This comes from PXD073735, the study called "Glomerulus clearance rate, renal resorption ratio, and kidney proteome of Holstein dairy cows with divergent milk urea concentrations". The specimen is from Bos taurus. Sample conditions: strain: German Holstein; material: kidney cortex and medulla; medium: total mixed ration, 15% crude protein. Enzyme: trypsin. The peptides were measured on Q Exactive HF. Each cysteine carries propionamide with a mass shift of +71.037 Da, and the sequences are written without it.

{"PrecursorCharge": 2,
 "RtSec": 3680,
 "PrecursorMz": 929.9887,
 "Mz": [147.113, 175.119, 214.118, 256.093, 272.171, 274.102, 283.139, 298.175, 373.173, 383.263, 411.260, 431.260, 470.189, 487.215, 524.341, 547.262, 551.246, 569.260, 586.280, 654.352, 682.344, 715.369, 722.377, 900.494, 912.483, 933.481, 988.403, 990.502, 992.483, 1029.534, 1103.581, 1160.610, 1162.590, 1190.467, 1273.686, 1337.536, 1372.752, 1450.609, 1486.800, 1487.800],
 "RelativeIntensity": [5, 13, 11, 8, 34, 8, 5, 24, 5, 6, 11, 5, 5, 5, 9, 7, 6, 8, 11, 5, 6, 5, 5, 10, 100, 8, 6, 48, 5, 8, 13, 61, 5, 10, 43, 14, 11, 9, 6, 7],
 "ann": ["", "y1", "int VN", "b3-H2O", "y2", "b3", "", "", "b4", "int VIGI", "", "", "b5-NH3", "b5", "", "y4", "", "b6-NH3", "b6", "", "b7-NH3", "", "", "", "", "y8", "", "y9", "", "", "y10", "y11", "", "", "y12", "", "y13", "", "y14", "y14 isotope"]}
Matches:
1. GSEVNVIGIGTSVVTCPR [99%]
Mods: only the fixed ones
Elemental formula: C78H135N23O27S
Monoisotopic mass: 1857.9618 Da
Bonds covered: 11 of 17
Observed mass: 1857.963 Da
Order not shown by the fragments: G1-E3, T11-V14, T15-C16